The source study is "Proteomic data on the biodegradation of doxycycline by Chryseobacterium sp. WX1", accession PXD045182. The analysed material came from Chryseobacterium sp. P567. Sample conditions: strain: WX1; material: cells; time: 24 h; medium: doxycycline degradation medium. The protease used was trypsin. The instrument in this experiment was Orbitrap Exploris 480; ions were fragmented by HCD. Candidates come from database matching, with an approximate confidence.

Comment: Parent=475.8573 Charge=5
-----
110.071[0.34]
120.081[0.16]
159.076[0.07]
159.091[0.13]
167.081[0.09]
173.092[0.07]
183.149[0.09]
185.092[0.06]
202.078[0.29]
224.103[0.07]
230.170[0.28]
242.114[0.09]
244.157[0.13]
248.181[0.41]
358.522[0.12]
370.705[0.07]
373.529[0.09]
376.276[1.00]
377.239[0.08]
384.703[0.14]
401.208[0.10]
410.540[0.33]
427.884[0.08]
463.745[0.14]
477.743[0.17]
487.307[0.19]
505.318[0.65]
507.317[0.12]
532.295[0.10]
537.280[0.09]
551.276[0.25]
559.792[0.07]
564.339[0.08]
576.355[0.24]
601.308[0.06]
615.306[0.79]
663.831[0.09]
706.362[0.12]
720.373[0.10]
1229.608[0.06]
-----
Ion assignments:
376.276  y1
505.318  y2
576.355  y3
384.703  b4++
477.743  b5++
551.276  b6++
1229.608  b7
615.306  b7++
410.540  b7+++
663.831  b8++
720.373  b9++
487.307  y2-H2O
244.157  y2-H2O++
159.076  internal-TG
173.092  internal-TA
110.071  imm(H)
120.081  imm(F)
159.091  imm(W)
230.170  cleaved tag
Proposed peptide: (tmt)-HYTHWFQPLTGTTAEK(tmt) [confident]
Modifications: a TMT 6/10/11-plex tag on the N-terminus and a TMT 6/10/11-plex tag on K16; Formula: C105[13C]8H165N25[15N]2O29; Precursor mass error: +1.1 ppm; Matched intensity: 68%; Backbone bonds with an ion: 9 of 15; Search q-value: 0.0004; Precursor neutral mass: 2374.250 Da; Order not fixed by the main ion series: H1-H4, T10-T13